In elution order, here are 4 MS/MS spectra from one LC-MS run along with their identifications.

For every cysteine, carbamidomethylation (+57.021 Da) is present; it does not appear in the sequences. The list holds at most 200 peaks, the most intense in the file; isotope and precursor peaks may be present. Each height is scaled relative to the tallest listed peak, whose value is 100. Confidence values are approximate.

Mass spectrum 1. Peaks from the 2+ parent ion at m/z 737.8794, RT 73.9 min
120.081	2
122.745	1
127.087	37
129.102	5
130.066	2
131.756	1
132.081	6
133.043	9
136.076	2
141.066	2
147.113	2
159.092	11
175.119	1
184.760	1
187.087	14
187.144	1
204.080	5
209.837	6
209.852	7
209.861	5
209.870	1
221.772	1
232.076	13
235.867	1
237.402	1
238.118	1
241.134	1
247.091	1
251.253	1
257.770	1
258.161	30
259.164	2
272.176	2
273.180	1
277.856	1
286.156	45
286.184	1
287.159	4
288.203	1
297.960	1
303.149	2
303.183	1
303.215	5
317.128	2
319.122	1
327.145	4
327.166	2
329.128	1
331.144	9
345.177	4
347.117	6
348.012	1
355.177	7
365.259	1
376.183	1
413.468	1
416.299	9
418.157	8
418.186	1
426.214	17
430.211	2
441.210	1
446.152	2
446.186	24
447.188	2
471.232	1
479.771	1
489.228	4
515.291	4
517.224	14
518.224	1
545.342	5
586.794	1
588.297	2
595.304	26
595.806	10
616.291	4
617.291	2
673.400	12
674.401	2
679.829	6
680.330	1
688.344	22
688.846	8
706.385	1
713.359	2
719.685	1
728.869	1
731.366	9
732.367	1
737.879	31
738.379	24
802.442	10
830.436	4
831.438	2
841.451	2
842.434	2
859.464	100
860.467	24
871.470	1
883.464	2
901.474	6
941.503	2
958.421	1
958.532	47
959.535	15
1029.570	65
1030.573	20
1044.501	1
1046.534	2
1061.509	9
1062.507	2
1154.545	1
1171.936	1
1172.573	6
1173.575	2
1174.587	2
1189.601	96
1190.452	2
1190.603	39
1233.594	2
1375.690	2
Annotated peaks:
| m/z | ion |
|---|---|
| 147.113 | y1 |
| 303.215 | y2 |
| 416.299 | y3 |
| 545.342 | y4 |
| 673.400 | y5 |
| 802.442 | y6 |
| 859.464 | y7 |
| 958.532 | y8 |
| 479.771 | y8 2+ |
| 1029.570 | y9 |
| 515.291 | y9 2+ |
| 1189.601 | y10 |
| 595.304 | y10 2+ |
| 1375.690 | y11 |
| 688.344 | y11 2+ |
| 286.156 | b2 |
| 446.186 | b3 |
| 517.224 | b4 |
| 616.291 | b5 |
| 129.102 | y1-H2O |
| 286.184 | y2-NH3 |
| 841.451 | y7-H2O |
| 842.434 | y7-NH3 |
| 941.503 | y8-NH3 |
| 1172.573 | y10-NH3 |
| 586.794 | y10-NH3 2+ |
| 679.829 | y11-NH3 2+ |
| 258.161 | a2 |
| 489.228 | a4 |
| 588.297 | a5 |
| 728.869 | parent-H2O 2+ |
| 737.879 | parent 2+ |
| 204.080 | internal CA-CO |
| 232.076 | internal CA |
| 319.122 | internal WC-CO |
| 331.144 | internal CAV |
| 347.117 | internal WC |
| 418.157 | internal WCA |
| 133.043 | imm(C(cam)) |
| 159.092 | imm(W) |
| 259.164 | a2 13C |
| 287.159 | b2 13C |
| 447.188 | b3 13C |
| 518.224 | b4 13C |
| 595.806 | y10 2+ 13C |
| 617.291 | b5 13C |
| 674.401 | y5 13C |
| 680.330 | y11-NH3 2+ 13C |
| 688.846 | y11 2+ 13C |
| 738.379 | parent 2+ 13C |
| 860.467 | y7 13C |
| 959.535 | y8 13C |
| 1030.573 | y9 13C |
| 1173.575 | y10-NH3 13C |
| 1174.587 | y10-NH3 13C2 |
| 1190.603 | y10 13C |
ID: VWCAVGEQELRK
Conf.: 99%
Mods: only the fixed ones
Backbone bonds with an ion: 11 of 11
Order not shown by the fragments: none

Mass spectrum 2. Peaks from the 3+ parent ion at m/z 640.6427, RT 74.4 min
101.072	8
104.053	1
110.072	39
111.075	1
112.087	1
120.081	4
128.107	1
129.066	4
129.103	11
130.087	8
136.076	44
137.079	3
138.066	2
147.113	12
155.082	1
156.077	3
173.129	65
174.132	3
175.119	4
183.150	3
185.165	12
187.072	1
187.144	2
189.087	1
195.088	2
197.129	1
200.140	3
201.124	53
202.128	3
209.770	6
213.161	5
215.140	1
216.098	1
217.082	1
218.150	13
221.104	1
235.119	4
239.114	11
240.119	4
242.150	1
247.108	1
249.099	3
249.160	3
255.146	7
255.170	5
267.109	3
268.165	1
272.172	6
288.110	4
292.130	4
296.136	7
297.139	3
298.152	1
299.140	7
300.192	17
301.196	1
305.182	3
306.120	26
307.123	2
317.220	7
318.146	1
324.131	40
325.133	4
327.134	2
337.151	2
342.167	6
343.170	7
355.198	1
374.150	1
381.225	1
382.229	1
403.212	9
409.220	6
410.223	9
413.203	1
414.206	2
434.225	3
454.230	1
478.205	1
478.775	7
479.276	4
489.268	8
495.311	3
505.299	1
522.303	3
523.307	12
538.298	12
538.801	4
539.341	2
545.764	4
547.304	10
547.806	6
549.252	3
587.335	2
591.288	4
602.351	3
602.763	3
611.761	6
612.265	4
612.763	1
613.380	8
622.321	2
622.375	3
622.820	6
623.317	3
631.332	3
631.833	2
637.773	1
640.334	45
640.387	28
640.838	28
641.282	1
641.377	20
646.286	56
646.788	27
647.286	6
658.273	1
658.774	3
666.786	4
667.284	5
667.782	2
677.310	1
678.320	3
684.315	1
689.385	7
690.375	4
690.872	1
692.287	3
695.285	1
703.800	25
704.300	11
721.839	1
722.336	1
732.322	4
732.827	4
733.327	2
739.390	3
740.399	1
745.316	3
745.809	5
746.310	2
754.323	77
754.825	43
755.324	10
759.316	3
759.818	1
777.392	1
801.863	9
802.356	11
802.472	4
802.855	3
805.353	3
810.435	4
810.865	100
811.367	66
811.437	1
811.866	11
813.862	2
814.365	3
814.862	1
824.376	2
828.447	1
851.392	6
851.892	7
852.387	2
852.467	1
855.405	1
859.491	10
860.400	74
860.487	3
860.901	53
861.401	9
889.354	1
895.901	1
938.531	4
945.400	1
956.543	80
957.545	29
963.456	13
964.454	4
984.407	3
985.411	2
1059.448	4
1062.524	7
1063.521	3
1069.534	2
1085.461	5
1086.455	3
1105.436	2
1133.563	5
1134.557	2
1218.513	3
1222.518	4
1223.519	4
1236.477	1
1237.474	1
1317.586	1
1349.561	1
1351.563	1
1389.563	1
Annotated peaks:
| m/z | ion |
|---|---|
| 175.119 | y1 |
| 272.172 | y2 |
| 403.212 | y3 |
| 692.287 | y5 |
| 646.286 | y10 2+ |
| 703.800 | y11 2+ |
| 754.323 | y12 2+ |
| 810.865 | y13 2+ |
| 860.400 | y14 2+ |
| 201.124 | b2 |
| 300.192 | b3 |
| 255.146 | y2-NH3 |
| 945.400 | y7-NH3 |
| 1059.448 | y8-NH3 |
| 637.773 | y10-NH3 2+ |
| 1389.563 | y11-NH3 |
| 695.285 | y11-NH3 2+ |
| 745.316 | y12-H2O 2+ |
| 745.809 | y12-NH3 2+ |
| 801.863 | y13-H2O 2+ |
| 802.356 | y13-NH3 2+ |
| 851.392 | y14-H2O 2+ |
| 173.129 | a2 |
| 185.165 | internal LV-CO |
| 187.144 | internal LT-CO |
| 189.087 | internal TD-CO |
| 197.129 | internal LT-H2O |
| 213.161 | internal LV |
| 215.140 | internal LT |
| 216.098 | internal SQ |
| 217.082 | internal TD |
| 101.072 | imm(Q) |
| 104.053 | imm(M) |
| 112.087 | imm(R-NH3) |
| 174.132 | a2 13C |
| 202.128 | b2 13C |
| 301.196 | b3 13C |
| 646.788 | y10 2+ 13C |
| 647.286 | y10 2+ 13C2 |
| 704.300 | y11 2+ 13C |
| 746.310 | y12-NH3 2+ 13C |
| 754.825 | y12 2+ 13C |
| 755.324 | y12 2+ 13C2 |
| 802.855 | y13-NH3 2+ 13C |
| 811.367 | y13 2+ 13C |
| 811.866 | y13 2+ 13C2 |
| 851.892 | y14-H2O 2+ 13C |
| 852.387 | y14-H2O 2+ 13C2 |
| 860.901 | y14 2+ 13C |
| 861.401 | y14 2+ 13C2 |
ID: SLVLTDSQNNRCEMPR
Conf.: 99%
Mods: only the fixed ones
Backbone bonds with an ion: 9 of 15
Order not shown by the fragments: S1-L2, S7-R11, C12-E13

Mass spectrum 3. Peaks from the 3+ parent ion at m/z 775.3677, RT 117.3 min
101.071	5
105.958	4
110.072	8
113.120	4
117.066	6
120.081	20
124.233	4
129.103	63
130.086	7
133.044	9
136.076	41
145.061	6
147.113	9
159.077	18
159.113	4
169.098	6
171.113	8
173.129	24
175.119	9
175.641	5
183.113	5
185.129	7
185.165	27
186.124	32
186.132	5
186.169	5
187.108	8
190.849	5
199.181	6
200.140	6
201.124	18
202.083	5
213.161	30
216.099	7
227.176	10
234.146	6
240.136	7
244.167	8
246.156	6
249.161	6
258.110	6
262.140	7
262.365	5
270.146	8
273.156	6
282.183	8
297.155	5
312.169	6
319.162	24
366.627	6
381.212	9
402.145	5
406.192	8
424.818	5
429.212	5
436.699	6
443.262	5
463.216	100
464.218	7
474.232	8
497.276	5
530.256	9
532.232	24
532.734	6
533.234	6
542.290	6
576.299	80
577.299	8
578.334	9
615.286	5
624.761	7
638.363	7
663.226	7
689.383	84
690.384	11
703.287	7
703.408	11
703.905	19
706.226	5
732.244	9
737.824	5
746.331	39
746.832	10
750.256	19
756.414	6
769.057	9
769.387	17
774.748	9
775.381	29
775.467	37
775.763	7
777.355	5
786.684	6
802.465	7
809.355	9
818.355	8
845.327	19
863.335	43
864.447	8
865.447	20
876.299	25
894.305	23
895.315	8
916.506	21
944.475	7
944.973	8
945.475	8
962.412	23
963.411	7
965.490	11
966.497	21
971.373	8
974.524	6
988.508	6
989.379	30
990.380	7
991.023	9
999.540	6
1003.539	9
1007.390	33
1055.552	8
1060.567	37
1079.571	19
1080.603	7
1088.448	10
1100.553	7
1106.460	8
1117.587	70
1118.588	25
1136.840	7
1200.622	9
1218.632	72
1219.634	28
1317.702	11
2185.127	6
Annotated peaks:
| m/z | ion |
|---|---|
| 262.140 | y2 |
| 319.162 | y3 |
| 406.192 | y4 |
| 463.216 | y5 |
| 576.299 | y6 |
| 689.383 | y7 |
| 802.465 | y8 |
| 916.506 | y9 |
| 1003.539 | y10 |
| 1060.567 | y11 |
| 1117.587 | y12 |
| 1218.632 | y13 |
| 1317.702 | y14 |
| 145.061 | b2 |
| 706.226 | b7 |
| 894.305 | b9 |
| 1007.390 | b10 |
| 1106.460 | b11 |
| 1100.553 | y12-NH3 |
| 1200.622 | y13-H2O |
| 876.299 | b9-H2O |
| 989.379 | b10-H2O |
| 1088.448 | b11-H2O |
| 117.066 | a2 |
| 159.077 | internal TG |
| 171.113 | internal LG |
| 173.129 | internal SI-CO |
| 183.113 | internal SI-H2O |
| 185.165 | internal IV-CO |
| 186.124 | internal GK |
| 199.181 | internal II-CO |
| 201.124 | internal SI |
| 202.083 | internal SN |
| 213.161 | internal IV |
| 216.099 | internal TGG |
| 227.176 | internal II |
| 273.156 | internal SGK |
| 402.145 | internal PGSC |
| 663.226 | internal PGSCCT |
| 133.044 | imm(C(cam)) |
| 186.169 | internal IV-CO 13C |
| 464.218 | y5 13C |
| 577.299 | y6 13C |
| 690.384 | y7 13C |
| 895.315 | b9 13C |
| 990.380 | b10-H2O 13C |
| 1118.588 | y12 13C |
| 1219.634 | y13 13C |
ID: GSPGSCCTSIVTGGSNIILGSGKD
Conf.: 99%
Mods: only the fixed ones
Backbone bonds with an ion: 16 of 23
Order not shown by the fragments: G1-S2, P3-C7, T8-S9, K23-D24

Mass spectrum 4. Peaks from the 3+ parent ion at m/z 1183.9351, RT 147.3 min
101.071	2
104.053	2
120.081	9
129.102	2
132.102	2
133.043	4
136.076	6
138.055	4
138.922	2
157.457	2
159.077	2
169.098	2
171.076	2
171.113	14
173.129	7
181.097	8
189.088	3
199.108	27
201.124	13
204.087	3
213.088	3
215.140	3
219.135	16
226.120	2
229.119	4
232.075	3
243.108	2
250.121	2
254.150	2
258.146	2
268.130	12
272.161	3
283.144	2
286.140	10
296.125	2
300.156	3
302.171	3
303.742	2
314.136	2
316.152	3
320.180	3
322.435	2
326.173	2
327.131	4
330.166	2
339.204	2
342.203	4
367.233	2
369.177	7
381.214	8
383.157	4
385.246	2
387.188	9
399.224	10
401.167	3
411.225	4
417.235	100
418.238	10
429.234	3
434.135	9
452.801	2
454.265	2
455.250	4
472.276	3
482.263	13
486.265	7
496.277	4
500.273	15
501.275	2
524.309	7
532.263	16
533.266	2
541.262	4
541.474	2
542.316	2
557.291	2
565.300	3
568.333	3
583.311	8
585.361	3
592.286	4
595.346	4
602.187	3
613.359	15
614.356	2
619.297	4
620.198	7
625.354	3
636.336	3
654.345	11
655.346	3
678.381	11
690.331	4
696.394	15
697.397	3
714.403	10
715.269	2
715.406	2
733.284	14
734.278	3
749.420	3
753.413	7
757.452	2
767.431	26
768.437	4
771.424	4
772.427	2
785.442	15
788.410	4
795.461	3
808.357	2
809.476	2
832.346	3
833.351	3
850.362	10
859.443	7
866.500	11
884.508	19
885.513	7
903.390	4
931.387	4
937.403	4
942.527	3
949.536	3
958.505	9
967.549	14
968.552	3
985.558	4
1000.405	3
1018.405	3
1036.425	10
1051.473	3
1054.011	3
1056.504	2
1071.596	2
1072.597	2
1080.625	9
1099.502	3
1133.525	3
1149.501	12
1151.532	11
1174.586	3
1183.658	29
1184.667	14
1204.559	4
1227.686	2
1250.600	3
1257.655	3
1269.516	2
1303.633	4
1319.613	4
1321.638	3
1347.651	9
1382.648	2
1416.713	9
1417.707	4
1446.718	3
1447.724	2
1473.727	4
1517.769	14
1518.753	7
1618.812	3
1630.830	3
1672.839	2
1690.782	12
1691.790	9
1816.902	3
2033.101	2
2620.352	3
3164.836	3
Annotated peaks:
| m/z | ion |
|---|---|
| 132.102 | y1 |
| 219.135 | y2 |
| 320.180 | y3 |
| 417.235 | y4 |
| 532.263 | y5 |
| 619.297 | y6 |
| 690.331 | y7 |
| 850.362 | y8 |
| 1036.425 | y10 |
| 1149.501 | y11 |
| 1319.613 | y13 |
| 1054.011 | y20 2+ |
| 159.077 | b2 |
| 272.161 | b3 |
| 387.188 | b4 |
| 500.273 | b5 |
| 613.359 | b6 |
| 714.403 | b7 |
| 785.442 | b8 |
| 884.508 | b9 |
| 985.558 | b10 |
| 1227.686 | b12 |
| 201.124 | y2-H2O |
| 302.171 | y3-H2O |
| 399.224 | y4-H2O |
| 832.346 | y8-H2O |
| 254.150 | b3-H2O |
| 369.177 | b4-H2O |
| 482.263 | b5-H2O |
| 595.346 | b6-H2O |
| 696.394 | b7-H2O |
| 767.431 | b8-H2O |
| 866.500 | b9-H2O |
| 967.549 | b10-H2O |
| 1080.625 | b11-H2O |
| 472.276 | a5 |
| 585.361 | a6 |
| 757.452 | a8 |
| 171.076 | internal TS-H2O |
| 171.113 | internal AV |
| 181.097 | internal PT-H2O |
| 189.088 | internal TS |
| 199.108 | internal PT |
| 213.088 | internal DP |
| 215.140 | internal LT |
| 226.120 | internal PQ |
| 229.119 | internal LD |
| 232.075 | internal CA |
| 268.130 | internal PTS-H2O |
| 286.140 | internal PTS |
| 296.125 | internal TDP-H2O |
| 300.156 | internal LGE |
| 314.136 | internal TDP |
| 316.152 | internal SLD |
| 342.203 | internal LDL |
| 367.233 | internal PVAV |
| 385.246 | internal LTAV |
| 401.167 | internal SDPT |
| 429.234 | internal SLDL |
| 434.135 | internal CASD |
| 592.286 | internal PQTHQ |
| 101.071 | imm(Q) |
| 133.043 | imm(C(cam)) |
| 418.238 | y4 13C |
| 501.275 | b5 13C |
| 533.266 | y5 13C |
| 697.397 | b7-H2O 13C |
| 715.406 | b7 13C |
| 768.437 | b8-H2O 13C |
| 833.351 | y8-H2O 13C |
| 885.513 | b9 13C |
| 968.552 | b10-H2O 13C |
ID: ASLDLLTAVTIETDPQTHQPVAVLGECASDPTSI
Conf.: 99%
Mods: only the fixed ones
Backbone bonds with an ion: 22 of 33
Order not shown by the fragments: A1-S2, I11-E12, T13-D14, P15-V21, A22-V23, G25-E26

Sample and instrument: organism=Homo sapiens. Conditions of this sample: material: stimulated saliva; extract: LysC and trypsin digest; method: nano-LC C18 reversed phase, Q Exactive HF, top12 DDA HCD. These are HCD spectra.